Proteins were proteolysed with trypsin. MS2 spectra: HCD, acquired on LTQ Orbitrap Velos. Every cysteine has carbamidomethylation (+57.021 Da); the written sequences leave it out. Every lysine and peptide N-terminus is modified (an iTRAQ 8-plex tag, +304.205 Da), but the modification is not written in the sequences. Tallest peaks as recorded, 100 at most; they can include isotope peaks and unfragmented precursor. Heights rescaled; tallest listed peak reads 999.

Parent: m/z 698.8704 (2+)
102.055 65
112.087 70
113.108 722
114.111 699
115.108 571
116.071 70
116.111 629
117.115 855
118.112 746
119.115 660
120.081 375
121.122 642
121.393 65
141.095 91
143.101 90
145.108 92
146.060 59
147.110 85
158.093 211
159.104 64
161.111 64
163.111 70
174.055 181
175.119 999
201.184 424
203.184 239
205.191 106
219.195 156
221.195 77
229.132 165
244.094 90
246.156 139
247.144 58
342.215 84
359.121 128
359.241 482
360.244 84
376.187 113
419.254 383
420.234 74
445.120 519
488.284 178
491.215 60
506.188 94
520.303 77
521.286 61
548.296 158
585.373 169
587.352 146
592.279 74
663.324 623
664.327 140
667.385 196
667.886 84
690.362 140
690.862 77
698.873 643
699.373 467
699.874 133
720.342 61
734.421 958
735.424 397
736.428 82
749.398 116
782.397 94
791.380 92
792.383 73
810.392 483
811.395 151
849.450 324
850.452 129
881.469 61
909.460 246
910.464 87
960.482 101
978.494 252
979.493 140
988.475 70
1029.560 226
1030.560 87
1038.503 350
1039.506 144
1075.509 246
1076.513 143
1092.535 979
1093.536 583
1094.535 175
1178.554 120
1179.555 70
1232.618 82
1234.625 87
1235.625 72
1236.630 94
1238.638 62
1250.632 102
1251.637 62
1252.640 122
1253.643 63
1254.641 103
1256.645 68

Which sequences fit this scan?
  NEDFVEIAR - 0.99

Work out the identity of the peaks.
175.12 -> y1+ | 246.16 -> y2+ | 359.24 -> y3+ | 488.28 -> y4+ | 587.35 -> y5+ | 734.42 -> y6+ | 849.45 -> y7+ | 978.49 -> y8+ | 419.25 -> b1+ | 548.30 -> b2+ | 663.32 -> b3+ | 810.39 -> b4+ | 909.46 -> b5+ | 1038.50 -> b6+ | 158.09 -> y1-NH3+ | 229.13 -> y2-NH3+ | 342.22 -> y3-NH3+ | 960.48 -> y8-H2O+ | 520.30 -> a2+ | 782.40 -> a4+ | 881.47 -> a5+ | 690.36 -> parent-NH3++ | 698.87 -> parent++ | 247.14 -> internal FV | 376.19 -> internal FVE | 491.22 -> internal EDFV | 102.06 -> E immonium | 112.09 -> R-NH3 immonium | 113.11 -> reporter | 114.11 -> reporter | 115.11 -> reporter | 116.11 -> reporter | 117.12 -> reporter | 118.11 -> reporter | 119.12 -> reporter | 121.12 -> reporter | 360.24 -> y3+ 13C | 664.33 -> b3+ 13C | 690.86 -> parent-NH3++ 13C | 699.37 -> parent++ 13C | 699.87 -> parent++ 13C2 | 735.42 -> y6+ 13C | 736.43 -> y6+ 13C2 | 811.40 -> b4+ 13C | 850.45 -> y7+ 13C | 910.46 -> b5+ 13C | 979.49 -> y8+ 13C | 1039.51 -> b6+ 13C

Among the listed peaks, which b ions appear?
b1, b2, b3, b4, b5 and b6.